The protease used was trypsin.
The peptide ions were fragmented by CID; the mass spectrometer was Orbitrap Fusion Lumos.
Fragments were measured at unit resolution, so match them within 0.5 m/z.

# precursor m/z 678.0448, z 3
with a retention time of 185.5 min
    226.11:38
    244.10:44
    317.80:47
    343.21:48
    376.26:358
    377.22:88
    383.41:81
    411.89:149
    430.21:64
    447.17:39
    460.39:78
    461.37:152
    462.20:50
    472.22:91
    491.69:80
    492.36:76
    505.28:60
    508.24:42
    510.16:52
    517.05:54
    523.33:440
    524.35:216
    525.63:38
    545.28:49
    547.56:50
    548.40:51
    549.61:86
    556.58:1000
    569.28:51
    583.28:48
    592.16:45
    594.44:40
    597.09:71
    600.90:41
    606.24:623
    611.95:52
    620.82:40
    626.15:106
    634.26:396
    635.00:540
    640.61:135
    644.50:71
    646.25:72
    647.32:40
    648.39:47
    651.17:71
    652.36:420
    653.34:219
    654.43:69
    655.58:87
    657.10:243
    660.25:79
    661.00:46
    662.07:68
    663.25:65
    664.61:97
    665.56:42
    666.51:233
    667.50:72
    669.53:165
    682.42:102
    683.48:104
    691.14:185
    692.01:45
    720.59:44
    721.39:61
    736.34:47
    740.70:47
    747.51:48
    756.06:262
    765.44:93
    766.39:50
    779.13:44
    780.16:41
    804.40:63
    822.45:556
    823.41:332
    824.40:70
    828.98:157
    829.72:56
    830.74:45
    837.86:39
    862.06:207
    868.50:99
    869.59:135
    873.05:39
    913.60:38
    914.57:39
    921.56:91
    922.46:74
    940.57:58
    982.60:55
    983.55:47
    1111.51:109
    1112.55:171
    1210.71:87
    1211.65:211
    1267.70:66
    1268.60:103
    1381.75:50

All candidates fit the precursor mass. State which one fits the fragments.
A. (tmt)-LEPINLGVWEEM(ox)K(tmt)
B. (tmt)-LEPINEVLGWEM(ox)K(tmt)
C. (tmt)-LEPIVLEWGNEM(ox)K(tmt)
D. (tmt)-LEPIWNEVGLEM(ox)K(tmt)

(tmt)-LEPIWNEVGLEM(ox)K(tmt), listed as D.

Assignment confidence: 0.99
Peak labels: 343.21 b1, 376.26 y1, 377.22 y1 iso1, 383.41 y4++, 411.89 y5++, 461.37 y6++, 472.22 b2, 491.69 b6++, 505.28 y2-H2O, 523.33 y2, 556.58 b7++, 569.28 b3, 606.24 b8++, 634.26 b9++, 652.36 y3, 653.34 y3 iso1, 682.42 b4, 691.14 b10++, 765.44 y4, 766.39 y4 iso1, 804.40 y5-H2O, 822.45 y5, 823.41 y5 iso1, 828.98 b12++, 868.50 b5, 921.56 y6, 982.60 b6, 1111.51 b7, 1210.71 b8, 1267.70 b9